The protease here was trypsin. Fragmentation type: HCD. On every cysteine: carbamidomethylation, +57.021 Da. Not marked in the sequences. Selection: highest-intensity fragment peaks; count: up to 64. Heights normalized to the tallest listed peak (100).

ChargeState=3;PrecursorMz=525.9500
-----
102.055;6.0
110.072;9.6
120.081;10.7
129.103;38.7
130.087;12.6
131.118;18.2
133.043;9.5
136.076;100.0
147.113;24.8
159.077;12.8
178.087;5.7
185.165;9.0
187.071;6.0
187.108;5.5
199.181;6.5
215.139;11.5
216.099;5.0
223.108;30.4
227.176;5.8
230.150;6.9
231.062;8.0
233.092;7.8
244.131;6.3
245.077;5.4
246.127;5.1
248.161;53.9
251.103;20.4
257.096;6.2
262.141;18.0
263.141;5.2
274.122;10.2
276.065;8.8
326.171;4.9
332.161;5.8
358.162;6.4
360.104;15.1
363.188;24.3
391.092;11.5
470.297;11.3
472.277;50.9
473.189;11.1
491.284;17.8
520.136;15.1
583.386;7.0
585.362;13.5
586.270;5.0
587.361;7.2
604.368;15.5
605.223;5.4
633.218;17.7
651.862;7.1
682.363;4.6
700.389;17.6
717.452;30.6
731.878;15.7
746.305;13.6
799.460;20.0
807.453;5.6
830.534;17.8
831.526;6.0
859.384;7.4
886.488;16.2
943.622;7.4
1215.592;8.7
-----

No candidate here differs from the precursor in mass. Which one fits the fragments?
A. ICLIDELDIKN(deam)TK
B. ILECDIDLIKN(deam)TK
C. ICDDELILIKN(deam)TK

ICDDELILIKN(deam)TK, labeled C.

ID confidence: 99%
Marked peaks: 147.11 -> y1+, 248.16 -> y2+, 363.19 -> y3+, 491.28 -> y4+, 604.37 -> y5+, 717.45 -> y6+, 830.53 -> y7+, 943.62 -> y8+, 651.86 -> y11++, 731.88 -> y12++, 274.12 -> b2+, 633.22 -> b5+, 746.31 -> b6+, 859.38 -> b7+, 129.10 -> y1-H2O+, 130.09 -> y1-NH3+, 230.15 -> y2-H2O+, 246.13 -> a2+, 605.22 -> a5+, 358.16 -> int(DEL), 360.10 -> int(DDE), 391.09 -> int(CDD), 470.30 -> int(LIKN(deam)), 473.19 -> int(DDEL), 520.14 -> int(CDDE), 102.06 -> immonium E, 133.04 -> immonium C(cam)